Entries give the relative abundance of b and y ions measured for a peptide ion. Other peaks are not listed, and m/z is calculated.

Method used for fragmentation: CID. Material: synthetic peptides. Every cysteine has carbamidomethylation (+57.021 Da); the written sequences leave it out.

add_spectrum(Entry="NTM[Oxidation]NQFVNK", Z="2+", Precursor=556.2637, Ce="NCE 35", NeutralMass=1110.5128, mzs=np.array([216.098, 261.156, 360.224, 363.133, 448.718, 477.176, 499.242, 507.293, 605.235, 635.351, 749.394, 752.303, 851.372, 896.429, 965.415]), intensities=np.array([20, 96, 48, 12, 28, 12, 100, 76, 28, 16, 68, 20, 36, 72, 20]), ann=["b2", "y2", "y3", "b3", "y7^2+", "b4", "y8^2+", "y4", "b5", "y5", "y6", "b6", "b7", "y7", "b8"])

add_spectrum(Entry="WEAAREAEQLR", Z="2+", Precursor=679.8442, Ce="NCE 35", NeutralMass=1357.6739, mzs=np.array([288.203, 316.129, 387.166, 416.262, 451.246, 458.203, 472.217, 486.765, 522.283, 536.246, 545.304, 586.805, 592.788, 614.305, 616.341, 743.347, 745.384, 814.384, 943.427, 1043.559, 1071.485, 1184.569]), intensities=np.array([4, 5, 4, 26, 2, 2, 3, 3, 100, 3, 5, 3, 2, 10, 25, 11, 19, 7, 35, 1, 14, 21]), ann=["y2", "b2", "b3", "y3", "y7^2+", "b4", "b8^2+", "y8^2+", "y9^2+", "b9^2+", "y4", "y10^2+", "b10^2+", "b5", "y5", "b6", "y6", "b7", "b8", "y9", "b9", "b10"])

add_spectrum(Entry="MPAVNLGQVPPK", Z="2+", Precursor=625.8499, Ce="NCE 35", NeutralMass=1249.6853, mzs=np.array([229.101, 244.166, 300.138, 341.218, 369.729, 399.206, 440.287, 476.285, 511.803, 513.249, 560.330, 568.345, 683.354, 738.451, 811.413, 852.494, 910.482, 951.562, 1007.534, 1022.599, 1104.587, 1119.652]), intensities=np.array([3, 13, 16, 100, 1, 13, 8, 2, 6, 9, 52, 5, 2, 18, 5, 55, 52, 20, 11, 21, 2, 12]), ann=["b2", "y2", "b3", "y3", "y7^2+", "b4", "y4", "y9^2+", "y10^2+", "b5", "y11^2+", "y5", "b7", "y7", "b8", "y8", "b9", "y9", "b10", "y10", "b11", "y11"])

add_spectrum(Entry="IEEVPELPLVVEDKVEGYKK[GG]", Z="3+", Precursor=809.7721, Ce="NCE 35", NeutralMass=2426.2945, mzs=np.array([243.134, 372.177, 389.251, 471.245, 483.274, 540.788, 552.314, 568.298, 605.309, 609.336, 654.843, 697.340, 704.378, 738.378, 760.920, 795.935, 837.446, 865.988, 907.477, 909.990, 930.509, 965.541, 979.036, 1020.033, 1020.561, 1028.570, 1080.568, 1084.080, 1093.091, 1157.612, 1209.611, 1308.679, 1407.748]), intensities=np.array([31, 66, 4, 86, 2, 1, 2, 3, 3, 11, 4, 3, 7, 7, 4, 3, 6, 13, 2, 2, 21, 7, 8, 3, 2, 41, 6, 21, 100, 18, 4, 4, 1]), ann=["b2", "b3", "y2", "b4", "y7^2+", "y8^2+", "y3", "b5", "y9^2+", "y4", "y10^2+", "b6", "y11^2+", "y5", "y12^2+", "b14^2+", "y6", "y14^2+", "b8", "b16^2+", "y15^2+", "y7", "y16^2+", "b18^2+", "b9", "y17^2+", "y8", "b19^2+", "y18^2+", "y19^2+", "y9", "y10", "y11"])

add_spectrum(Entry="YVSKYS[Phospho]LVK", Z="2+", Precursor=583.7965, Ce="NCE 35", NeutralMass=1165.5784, mzs=np.array([239.637, 246.181, 263.139, 321.168, 345.167, 350.171, 359.265, 404.667, 409.215, 452.731, 461.210, 478.266, 502.265, 510.744, 526.264, 641.329, 689.327, 808.328, 817.422, 904.454, 921.412, 1003.522, 1020.480]), intensities=np.array([1, 6, 29, 2, 10, 6, 7, 10, 6, 39, 4, 8, 19, 8, 41, 4, 11, 2, 8, 100, 5, 3, 18]), ann=["b4^2+", "y2", "b2", "b5^2+", "y5^2+", "b3", "y3", "b6^2+", "y6^2+", "y7^2+", "b7^2+", "b4", "y8^2+", "b8^2+", "y4", "b5", "y5", "b6", "y6", "y7", "b7", "y8", "b8"])

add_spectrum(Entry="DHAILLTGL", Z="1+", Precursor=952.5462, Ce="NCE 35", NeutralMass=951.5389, mzs=np.array([324.130, 437.214, 516.339, 550.298, 629.423, 663.382, 700.460, 764.430, 821.452, 837.519]), intensities=np.array([16, 30, 2, 65, 4, 100, 3, 88, 40, 6]), ann=["b3", "b4", "y5", "b5", "y6", "b6", "y7", "b7", "b8", "y8"])

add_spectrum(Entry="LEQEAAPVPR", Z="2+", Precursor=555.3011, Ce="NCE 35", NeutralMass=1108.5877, mzs=np.array([175.119, 243.134, 272.172, 371.240, 434.238, 468.293, 498.759, 500.235, 539.330, 571.272, 610.367, 642.309, 739.410, 838.430, 867.468, 935.483]), intensities=np.array([4, 9, 32, 13, 40, 100, 5, 16, 57, 26, 30, 55, 21, 28, 21, 2]), ann=["y1", "b2", "y2", "y3", "y8^2+", "y4", "y9^2+", "b4", "y5", "b5", "y6", "b6", "y7", "b8", "y8", "b9"])

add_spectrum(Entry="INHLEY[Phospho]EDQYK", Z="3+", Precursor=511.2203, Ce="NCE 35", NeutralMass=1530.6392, mzs=np.array([147.113, 183.100, 228.134, 277.134, 304.164, 310.176, 341.656, 365.193, 425.678, 438.235, 463.171, 478.277, 490.200, 527.692, 547.713, 553.262, 584.234, 607.320, 611.742, 652.763, 682.304, 693.274, 709.785, 850.349, 925.334, 979.392, 1054.376, 1167.461, 1222.478]), intensities=np.array([2, 1, 3, 3, 18, 15, 4, 12, 21, 15, 12, 23, 27, 4, 16, 46, 12, 33, 9, 20, 29, 10, 100, 10, 23, 2, 2, 2, 2]), ann=["y1", "b3^2+", "b2", "y4^2+", "b5^2+", "y2", "y5^2+", "b3", "b6^2+", "y3", "y6^2+", "b4", "b7^2+", "y7^2+", "b8^2+", "y4", "y8^2+", "b5", "b9^2+", "y9^2+", "y5", "b10^2+", "y10^2+", "b6", "y6", "b7", "y7", "y8", "b9"])